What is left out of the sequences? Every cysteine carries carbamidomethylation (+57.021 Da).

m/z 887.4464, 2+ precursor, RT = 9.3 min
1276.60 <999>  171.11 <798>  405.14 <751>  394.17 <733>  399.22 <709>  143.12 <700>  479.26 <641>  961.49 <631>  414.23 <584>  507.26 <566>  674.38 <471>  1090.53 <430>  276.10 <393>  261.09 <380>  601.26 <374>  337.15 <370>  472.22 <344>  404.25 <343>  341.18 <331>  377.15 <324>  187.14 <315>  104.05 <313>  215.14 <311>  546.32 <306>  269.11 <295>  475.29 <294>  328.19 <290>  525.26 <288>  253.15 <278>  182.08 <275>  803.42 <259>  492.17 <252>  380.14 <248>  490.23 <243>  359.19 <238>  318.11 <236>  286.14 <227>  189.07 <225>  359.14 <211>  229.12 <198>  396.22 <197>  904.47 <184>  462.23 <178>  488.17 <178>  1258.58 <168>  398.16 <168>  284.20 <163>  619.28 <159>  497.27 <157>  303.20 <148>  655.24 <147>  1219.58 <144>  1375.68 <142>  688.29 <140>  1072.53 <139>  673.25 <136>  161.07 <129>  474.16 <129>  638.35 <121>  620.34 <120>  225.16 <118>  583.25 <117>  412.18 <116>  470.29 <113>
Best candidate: AVLDVGEEGTEGAAATGVK [firm, 99%]
Modified residues: none
Formula: C74H124N20O30
Monoisotopic mass: 1772.8792 Da
Precursor error: -0.5 ppm
Matched intensity: 38%
Bonds covered: 14 of 18
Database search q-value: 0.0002
Residues the ladder does not order: A1-V2, G12-A13, G17-K19
Fragment ions: a2 143.12, b2 171.11, b3 284.20, int. VGE 286.14, y3 303.20, int. VLD 328.19, b4 399.22, y4 404.25, y5 475.29, y6 546.32, y8 674.38, y9 803.42, y10 904.47, y11 961.49, y12-H2O 1072.53, y12 1090.53, y13 1219.58, y14-H2O 1258.58, y14 1276.60

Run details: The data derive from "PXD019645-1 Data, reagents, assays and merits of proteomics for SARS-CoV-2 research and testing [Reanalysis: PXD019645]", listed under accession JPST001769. Proteins were cut into peptides with trypsin. Instrument | Orbitrap Fusion Lumos.